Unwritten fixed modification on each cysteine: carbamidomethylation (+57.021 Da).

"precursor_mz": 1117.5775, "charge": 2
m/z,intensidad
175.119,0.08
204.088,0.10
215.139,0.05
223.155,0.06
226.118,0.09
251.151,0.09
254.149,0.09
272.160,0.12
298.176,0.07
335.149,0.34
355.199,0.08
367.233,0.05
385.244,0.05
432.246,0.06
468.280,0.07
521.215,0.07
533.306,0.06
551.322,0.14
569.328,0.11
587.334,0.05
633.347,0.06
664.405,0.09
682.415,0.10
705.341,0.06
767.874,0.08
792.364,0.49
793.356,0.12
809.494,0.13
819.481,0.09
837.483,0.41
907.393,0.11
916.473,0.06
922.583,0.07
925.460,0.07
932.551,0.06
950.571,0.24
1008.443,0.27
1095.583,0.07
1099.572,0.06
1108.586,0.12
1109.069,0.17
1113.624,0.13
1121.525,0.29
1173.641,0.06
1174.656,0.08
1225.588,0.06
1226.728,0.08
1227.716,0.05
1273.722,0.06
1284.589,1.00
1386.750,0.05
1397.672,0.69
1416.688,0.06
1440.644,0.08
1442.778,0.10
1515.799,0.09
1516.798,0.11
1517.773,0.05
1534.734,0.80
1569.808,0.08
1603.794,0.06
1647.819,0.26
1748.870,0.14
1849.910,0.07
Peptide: LGTLTTLHIYLTDSALADRC (prob. 99%)
Mods: only the fixed ones; Formula: C97H160N26O32S; Error: -0.4 ppm; Matched intensity: 77%; Backbone bonds with an ion: 14 of 19; Protein's organism: Dreissena polymorpha; Measured neutral mass: 2233.140 Da
Peak annotations: 335.149 -> y2, 521.215 -> y4, 705.341 -> y6, 792.364 -> y7, 907.393 -> y8, 1008.443 -> y9, 1121.525 -> y10, 1284.589 -> y11, 1397.672 -> y12, 1534.734 -> y13, 767.874 -> y13(2+), 1647.819 -> y14, 1748.870 -> y15, 1849.910 -> y16, 925.460 -> y16(2+), 272.160 -> b3, 385.244 -> b4, 587.334 -> b6, 837.483 -> b8, 950.571 -> b9, 1113.624 -> b10, 1226.728 -> b11, 1442.778 -> b13, 254.149 -> b3-18, 367.233 -> b4-18, 468.280 -> b5-18, 569.328 -> b6-18, 682.415 -> b7-18, 819.481 -> b8-18, 932.551 -> b9-18, 809.494 -> a8, 1108.586 -> parent-18(2+), 1109.069 -> parent-17(2+), 215.139 -> int TL, 223.155 -> int LH-28, 251.151 -> int LH

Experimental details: Sample organism: Dreissena polymorpha. Proteolytic enzyme: trypsin. Measured on Q Exactive.